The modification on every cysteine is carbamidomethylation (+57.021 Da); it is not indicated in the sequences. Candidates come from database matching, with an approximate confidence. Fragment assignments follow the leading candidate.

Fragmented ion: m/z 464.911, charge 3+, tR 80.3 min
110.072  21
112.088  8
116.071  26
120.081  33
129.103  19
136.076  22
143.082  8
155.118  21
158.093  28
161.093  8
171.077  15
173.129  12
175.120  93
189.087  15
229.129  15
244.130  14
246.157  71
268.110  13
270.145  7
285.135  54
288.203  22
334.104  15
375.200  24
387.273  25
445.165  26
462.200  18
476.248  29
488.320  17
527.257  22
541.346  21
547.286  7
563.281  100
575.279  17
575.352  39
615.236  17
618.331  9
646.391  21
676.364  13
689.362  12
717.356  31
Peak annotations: 112.088 (R-NH3 immonium); 143.082 (internal AA); 158.093 (y1-NH3); 161.093 (internal ST-CO); 171.077 (internal ST-H2O); 175.120 (y1); 189.087 (internal ST); 229.129 (y2-NH3); 244.130 (b2); 246.157 (y2); 334.104 (internal DW(diox)); 375.200 (y3); 462.200 (b3); 476.248 (y4); 547.286 (a4); 563.281 (y5); 575.279 (b4); 676.364 (y6); 689.362 (a6); 717.356 (b6)
Proposed sequence: KDW(diox)LAALSTEAR, 0.90
Modifications: dioxidation on W3 | Chemical formula: C60H97N17O21 | Calculated monoisotopic mass: 1391.7045 Da | Matched intensity: 55% | Bonds covered: 9 of 11 | Protein match: Deacetylase PdaC domain-containing protein (HMPREF9195_01184, A0AA87NS56) | Precursor neutral mass: 1391.711 Da | Residues the ladder does not order: K1-D2

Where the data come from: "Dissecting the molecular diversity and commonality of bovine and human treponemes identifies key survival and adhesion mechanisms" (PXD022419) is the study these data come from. Sample details: organism: Treponema sp. T19; material: cell pellet. Digested with trypsin. MS/MS acquired on Q Exactive.